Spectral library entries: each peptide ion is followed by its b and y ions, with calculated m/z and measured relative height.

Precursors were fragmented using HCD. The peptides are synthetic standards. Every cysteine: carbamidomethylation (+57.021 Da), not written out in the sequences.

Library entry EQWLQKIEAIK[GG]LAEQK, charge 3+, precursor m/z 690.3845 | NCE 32
147.113 22 y1
258.108 73 b2
275.171 33 y2
404.214 24 y3
415.740 20 y6^2
444.188 22 b3
472.282 17 y7^2
475.251 68 y4
507.801 9 y8^2
557.272 7 b4
572.322 3 y9^2
588.335 94 y5
628.864 3 y10^2
685.330 10 b5
692.912 37 y11^2
756.941 25 y12^2
813.483 45 y13^2
830.473 100 y6
833.470 3 b13^2
897.991 11 b14^2
906.523 73 y14^2
926.509 13 b7
943.557 31 y7
962.020 3 b15^2
1014.594 44 y8
1055.552 6 b8
1126.589 15 b9
1143.637 50 y9
1239.673 11 b10
1256.721 29 y10
1384.816 10 y11
1512.874 3 y12

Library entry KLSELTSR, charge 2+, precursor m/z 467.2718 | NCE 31
175.119 3 y1
242.186 5 b2
262.151 2 y2
363.199 4 y3
458.261 7 b4
476.283 12 y4
605.325 10 y5
692.357 100 y6
805.441 60 y7

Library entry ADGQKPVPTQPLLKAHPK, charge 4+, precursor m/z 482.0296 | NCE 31
147.113 9 y1
187.071 29 b2
244.093 2 b3
244.166 56 y2
372.151 7 b4
381.224 6 y3
410.584 21 y11^3
452.292 27 y8^2
500.246 7 b5
516.322 2 y9^2
518.656 4 y14^3
566.846 11 y10^2
580.357 19 y5
597.299 12 b6
615.372 100 y11^2
616.835 4 b12^2
618.691 14 y17^3
664.906 4 y12^2
673.377 4 b13^2
693.441 12 y6
696.367 15 b7
713.432 23 y13^2
777.480 4 y14^2
806.525 3 y7
903.577 57 y8
1031.636 3 y9
1132.684 2 y10
1229.736 5 y11

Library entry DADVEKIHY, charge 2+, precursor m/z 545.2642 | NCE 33
182.081 13 y1
187.071 75 b2
302.098 100 b3
319.140 88 y2
345.184 2 y5^2
394.719 17 y6^2
401.167 13 b4
432.224 24 y3
452.232 40 y7^2
454.727 17 b8^2
487.751 21 y8^2
530.209 12 b5
560.319 29 y4
658.304 4 b6
689.362 67 y5
771.388 24 b7
788.430 37 y6
903.457 44 y7
908.447 6 b8

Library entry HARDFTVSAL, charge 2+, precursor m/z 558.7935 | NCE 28
132.102 18 y1
203.139 23 y2
209.103 4 b2
290.171 11 y3
364.677 18 b6^2
389.239 2 y4
414.212 44 b7^2
457.728 100 b8^2
480.231 5 b4
493.246 60 b9^2
627.300 3 b5
728.347 15 b6
827.416 33 b7
908.484 4 y8
914.448 19 b8
979.521 7 y9
985.485 16 b9

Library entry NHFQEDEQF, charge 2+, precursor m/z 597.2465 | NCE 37
166.086 99 y1
252.109 100 b2
294.145 4 y2
328.643 1 b5^2
386.156 1 b6^2
399.178 60 b3
527.236 32 b4
656.279 17 b5
667.257 3 y5
771.306 30 b6
900.348 11 b7

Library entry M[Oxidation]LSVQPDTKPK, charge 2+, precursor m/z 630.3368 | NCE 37
147.113 8 y1
244.166 71 y2
261.127 100 b2
343.198 2 y6^2
348.159 29 b3
372.261 15 y3
447.227 4 b4
473.308 38 y4
557.284 4 b10^2
575.286 3 b5
588.335 5 y5
685.388 97 y6
813.446 8 y7
912.515 20 y8
999.547 50 y9
1112.631 6 y10

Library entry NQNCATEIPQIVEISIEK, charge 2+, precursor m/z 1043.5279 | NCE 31
147.113 4 y1
243.109 15 b2
276.155 4 y2
357.152 6 b3
476.271 15 y4
517.182 6 b4
589.356 7 y5
689.267 4 b6
718.398 11 y6
817.467 9 y7
818.310 5 b7
1155.662 100 y10
1268.746 16 y11
1397.789 10 y12
1498.836 15 y13
1569.873 8 y14
1729.904 4 y15
1843.947 3 y16